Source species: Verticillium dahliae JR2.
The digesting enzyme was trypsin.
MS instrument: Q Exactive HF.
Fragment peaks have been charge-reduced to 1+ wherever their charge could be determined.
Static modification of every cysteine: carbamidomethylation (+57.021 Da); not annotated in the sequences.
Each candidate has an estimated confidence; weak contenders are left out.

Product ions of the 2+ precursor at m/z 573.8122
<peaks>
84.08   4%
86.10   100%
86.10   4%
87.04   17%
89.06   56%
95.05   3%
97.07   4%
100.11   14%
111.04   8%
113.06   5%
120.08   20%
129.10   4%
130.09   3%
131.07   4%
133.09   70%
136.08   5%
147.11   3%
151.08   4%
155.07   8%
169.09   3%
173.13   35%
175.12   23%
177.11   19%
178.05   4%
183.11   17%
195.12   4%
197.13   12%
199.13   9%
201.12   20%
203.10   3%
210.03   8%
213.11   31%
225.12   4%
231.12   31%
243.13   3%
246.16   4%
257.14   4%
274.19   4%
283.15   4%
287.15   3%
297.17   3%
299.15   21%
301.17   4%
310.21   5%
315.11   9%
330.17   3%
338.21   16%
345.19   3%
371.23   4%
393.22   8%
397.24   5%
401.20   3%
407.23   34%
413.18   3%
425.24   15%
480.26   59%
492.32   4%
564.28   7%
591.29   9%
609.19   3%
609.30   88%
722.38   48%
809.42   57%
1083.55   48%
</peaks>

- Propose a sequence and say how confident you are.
  [Gln->pyro-Glu]-QLLSLESFAR
Probability: 0.99
Not ruled out: nothing close

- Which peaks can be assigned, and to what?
  86.10 is imm L/I; 120.08 is imm F; 173.13 is int(LS-CO); 175.12 is y_1+; 183.11 is int(LS-H2O); 197.13 is a_2+; 201.12 is int(LS); 225.12 is b_2+; 246.16 is y_2+; 310.21 is a_3+; 330.17 is int(SLE); 338.21 is b_3+; 393.22 is y_3+; 397.24 is a_4+; 407.23 is b_4-H2O+; 425.24 is b_4+; 480.26 is y_4+; 591.29 is y_5-H2O+; 609.30 is y_5+; 722.38 is y_6+; 809.42 is y_7+

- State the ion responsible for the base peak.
  m/z 86.10 is labelled imm L/I, which refers to the immonium ion of leucine or isoleucine.

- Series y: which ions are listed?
  y1, y2, y3, y4, y5, y6 and y7.

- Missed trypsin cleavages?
  None present.